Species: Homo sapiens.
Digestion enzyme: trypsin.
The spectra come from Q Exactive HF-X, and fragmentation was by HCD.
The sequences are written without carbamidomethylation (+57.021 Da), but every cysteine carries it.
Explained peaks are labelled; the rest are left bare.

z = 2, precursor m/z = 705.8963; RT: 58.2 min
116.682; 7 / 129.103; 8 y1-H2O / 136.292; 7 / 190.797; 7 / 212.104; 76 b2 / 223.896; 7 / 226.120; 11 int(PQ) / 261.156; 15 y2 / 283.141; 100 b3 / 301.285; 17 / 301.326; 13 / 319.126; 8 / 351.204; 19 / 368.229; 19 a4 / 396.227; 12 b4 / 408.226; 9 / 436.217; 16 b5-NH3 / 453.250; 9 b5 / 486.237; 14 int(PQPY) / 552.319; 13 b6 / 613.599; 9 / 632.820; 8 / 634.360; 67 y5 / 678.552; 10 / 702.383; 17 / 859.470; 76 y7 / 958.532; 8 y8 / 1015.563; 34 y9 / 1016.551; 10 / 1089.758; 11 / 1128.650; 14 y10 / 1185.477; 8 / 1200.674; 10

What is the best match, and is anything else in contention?
1. PNAIGVPQPYLNK: high

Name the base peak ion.
Assignment for m/z 283.141: b3, i.e. the first 3 residues (PNA), charge 1+.

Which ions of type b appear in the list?
b2, b3, b4, b5 and b6.

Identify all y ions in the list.
y2, y5, y7, y8, y9 and y10.

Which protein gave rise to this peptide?
Cartilage intermediate layer protein 1 (CILP, O75339), residues 844 to 856.